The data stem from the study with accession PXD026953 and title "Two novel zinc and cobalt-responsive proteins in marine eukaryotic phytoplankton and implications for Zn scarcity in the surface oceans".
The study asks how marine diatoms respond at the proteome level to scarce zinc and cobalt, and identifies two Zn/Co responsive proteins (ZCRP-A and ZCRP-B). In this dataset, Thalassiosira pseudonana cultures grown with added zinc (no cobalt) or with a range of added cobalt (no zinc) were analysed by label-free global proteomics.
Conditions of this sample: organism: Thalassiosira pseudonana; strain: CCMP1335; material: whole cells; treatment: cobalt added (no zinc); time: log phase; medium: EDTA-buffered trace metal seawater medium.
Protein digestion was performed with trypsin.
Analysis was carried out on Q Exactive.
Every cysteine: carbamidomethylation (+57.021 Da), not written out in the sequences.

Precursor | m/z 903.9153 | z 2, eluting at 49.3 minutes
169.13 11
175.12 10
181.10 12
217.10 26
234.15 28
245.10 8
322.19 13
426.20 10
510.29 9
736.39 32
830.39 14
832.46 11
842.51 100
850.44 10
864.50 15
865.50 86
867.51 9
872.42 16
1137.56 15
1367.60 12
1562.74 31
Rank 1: M(ox)PPVDNSAENPEYLSK
Confidence: high, 90%
Mods: oxidation on M1
Explained intensity: 41%
Residues whose order the peaks leave open: P3-N6, S7-E9, P11-E12, Y13-L14, S15-K16
Annotation:
181.10	b2-CH4SO
217.10	a2
234.15	y2
245.10	b2
426.20	int. PVDN
510.29	y4
736.39	y6
830.39	y15 2+
850.44	y7
1137.56	y10
1562.74	y14